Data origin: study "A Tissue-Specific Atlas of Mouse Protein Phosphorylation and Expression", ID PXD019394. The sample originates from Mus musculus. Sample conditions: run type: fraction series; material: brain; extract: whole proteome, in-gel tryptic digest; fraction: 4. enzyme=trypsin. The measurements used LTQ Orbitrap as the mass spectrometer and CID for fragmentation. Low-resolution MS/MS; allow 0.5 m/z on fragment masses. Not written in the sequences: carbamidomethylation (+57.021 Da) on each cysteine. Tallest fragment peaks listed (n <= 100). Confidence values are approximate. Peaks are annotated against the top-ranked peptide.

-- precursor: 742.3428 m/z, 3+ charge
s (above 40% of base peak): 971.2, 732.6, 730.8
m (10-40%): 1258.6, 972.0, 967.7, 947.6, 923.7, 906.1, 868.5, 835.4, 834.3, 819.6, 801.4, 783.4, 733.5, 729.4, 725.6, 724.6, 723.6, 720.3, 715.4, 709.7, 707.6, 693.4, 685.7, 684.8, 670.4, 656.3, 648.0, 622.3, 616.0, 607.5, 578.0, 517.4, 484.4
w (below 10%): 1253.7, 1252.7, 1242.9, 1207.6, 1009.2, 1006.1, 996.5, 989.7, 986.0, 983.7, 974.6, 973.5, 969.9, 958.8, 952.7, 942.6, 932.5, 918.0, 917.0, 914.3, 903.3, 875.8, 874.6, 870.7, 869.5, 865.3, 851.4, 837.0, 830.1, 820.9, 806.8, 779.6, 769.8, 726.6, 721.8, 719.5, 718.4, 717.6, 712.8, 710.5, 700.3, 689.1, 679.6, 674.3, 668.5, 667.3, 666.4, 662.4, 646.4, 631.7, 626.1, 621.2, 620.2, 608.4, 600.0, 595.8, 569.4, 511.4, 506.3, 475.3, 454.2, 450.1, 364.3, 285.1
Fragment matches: y_4+ at 454.2, y_9++ at 484.4, y_5+ at 569.4, y_11++ at 622.3, y_18+++ at 648.0, b_6+ at 656.3, y_6+ at 670.4, y_12++ at 679.6, y_7+ at 783.4, y_15++ at 820.9, b_8+ at 868.5, b_8+ 13C at 869.5, y_17++ at 942.6, y_9+ at 967.7, y_18++ at 971.2, b_9+ at 983.7, b_11+ at 1258.6
Putative IDs:
1) FHGGWALVDCDPSLTDAAHR, 0.99
Modifications: only the fixed ones
Formula: C97H141N29O30S
Calculated mass: 2224.0120 Da
Precursor mass error: -2.4 ppm
Matched intensity: 21%
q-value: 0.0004
Observed mass: 2224.007 Da